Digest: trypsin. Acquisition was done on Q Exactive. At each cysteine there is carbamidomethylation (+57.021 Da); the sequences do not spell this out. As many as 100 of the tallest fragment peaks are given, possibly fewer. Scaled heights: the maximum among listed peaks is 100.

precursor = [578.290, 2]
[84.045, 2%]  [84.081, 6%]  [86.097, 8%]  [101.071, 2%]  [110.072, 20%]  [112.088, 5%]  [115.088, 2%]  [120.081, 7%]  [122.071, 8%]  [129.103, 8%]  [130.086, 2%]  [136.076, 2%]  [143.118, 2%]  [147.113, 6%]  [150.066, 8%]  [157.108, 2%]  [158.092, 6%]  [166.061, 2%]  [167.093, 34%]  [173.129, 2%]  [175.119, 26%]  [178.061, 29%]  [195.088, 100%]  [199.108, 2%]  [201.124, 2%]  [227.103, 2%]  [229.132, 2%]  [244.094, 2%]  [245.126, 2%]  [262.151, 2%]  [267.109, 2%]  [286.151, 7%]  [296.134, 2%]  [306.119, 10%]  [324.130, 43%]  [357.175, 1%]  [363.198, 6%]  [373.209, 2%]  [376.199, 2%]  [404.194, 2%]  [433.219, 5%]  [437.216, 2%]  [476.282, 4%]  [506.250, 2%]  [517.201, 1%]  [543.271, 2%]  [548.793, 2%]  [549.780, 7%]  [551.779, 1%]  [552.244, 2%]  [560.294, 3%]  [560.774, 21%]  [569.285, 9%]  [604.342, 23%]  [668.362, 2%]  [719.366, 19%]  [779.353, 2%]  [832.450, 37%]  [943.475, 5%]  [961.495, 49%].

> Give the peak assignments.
[(84.045, "imm(E-H2O)"), (86.097, "imm(L/I)"), (101.071, "imm(Q)"), (110.072, "imm(H)"), (112.088, "imm(R-NH3)"), (157.108, "y1-H2O+"), (158.092, "y1-NH3+"), (167.093, "a2+"), (175.119, "y1+"), (195.088, "b2+"), (244.094, "int. DQ"), (245.126, "y2-NH3+"), (262.151, "y2+"), (267.109, "int. HE"), (296.134, "a3+"), (306.119, "b3-H2O+"), (324.130, "b3+"), (357.175, "int. IDQ"), (363.198, "y3+"), (437.216, "b4+"), (476.282, "y4+"), (549.780, "y9++"), (552.244, "b5+"), (569.285, "p-H2O++"), (604.342, "y5+"), (719.366, "y6+"), (832.450, "y7+"), (943.475, "y8-H2O+"), (961.495, "y8+")]

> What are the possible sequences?
GHEIDQLTSR
Confidence: 0.99
Competing matches: nothing close

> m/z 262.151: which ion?
m/z 262.151 represents y2+, namely the last 2 residues (SR), charge 1+.

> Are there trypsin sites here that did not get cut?
It has none.